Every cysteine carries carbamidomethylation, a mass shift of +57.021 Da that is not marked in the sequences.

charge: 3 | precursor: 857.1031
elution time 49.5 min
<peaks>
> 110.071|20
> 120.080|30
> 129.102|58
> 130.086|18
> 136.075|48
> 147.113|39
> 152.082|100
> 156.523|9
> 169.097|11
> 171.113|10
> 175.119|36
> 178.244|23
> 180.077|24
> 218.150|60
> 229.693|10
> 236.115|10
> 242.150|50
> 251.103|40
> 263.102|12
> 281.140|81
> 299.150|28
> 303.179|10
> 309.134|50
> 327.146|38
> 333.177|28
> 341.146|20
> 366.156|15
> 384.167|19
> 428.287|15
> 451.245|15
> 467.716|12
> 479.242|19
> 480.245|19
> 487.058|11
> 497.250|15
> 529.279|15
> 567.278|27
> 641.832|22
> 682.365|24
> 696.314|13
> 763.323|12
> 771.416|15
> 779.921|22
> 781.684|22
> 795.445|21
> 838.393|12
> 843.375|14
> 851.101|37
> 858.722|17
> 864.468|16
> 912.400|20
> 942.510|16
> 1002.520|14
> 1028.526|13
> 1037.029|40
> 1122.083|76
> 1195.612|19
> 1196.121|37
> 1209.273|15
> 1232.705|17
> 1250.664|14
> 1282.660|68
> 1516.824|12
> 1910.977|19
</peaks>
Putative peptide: (ac)-HFGLPIRPLIEGADVSEESFDAK
Reliability: good
Modifications: acetylation on the N-terminus; Elemental formula: C116H177N29O37; Calculated mass: 2568.2860 Da; Precursor mass error: +0.6 ppm; Protein: Leucine--tRNA ligase (leuS, A0A2M8MBA4); Precursor neutral mass: 2568.287 Da
Fragment annotation:
110.071 → Imm-H
120.080 → Imm-F
129.102 → y1-H2O
130.086 → y1-NH3
147.113 → y1
152.082 → a1
171.113 → GL internal
180.077 → b1
218.150 → y2
263.102 → FD internal
299.150 → a2
309.134 → b2-H2O
327.146 → b2
333.177 → y3
366.156 → b3-H2O
384.167 → b3
479.242 → b4-H2O
480.245 → y4
497.250 → b4
567.278 → y5
696.314 → y6
771.416 → b14-NH3(2+)
779.921 → b14(2+)
851.101 → p-H2O(3+)
912.400 → y8
1037.029 → y19(2+)
1122.083 → y21(2+)
1195.612 → y22(2+)
1196.121 → y22(2+) 13C

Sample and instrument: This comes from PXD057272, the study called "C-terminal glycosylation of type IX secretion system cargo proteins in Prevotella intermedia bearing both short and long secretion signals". The sample was sourced from Prevotella intermedia ATCC 25611 = DSM 20706. Sample details: strain: ATCC 25611; medium: brain-heart infusion and tryptic soy broth with hemin, vitamin K and cysteine; time: 24 h growth. Proteolysis was carried out with trypsin. Instrument: Orbitrap Fusion Lumos.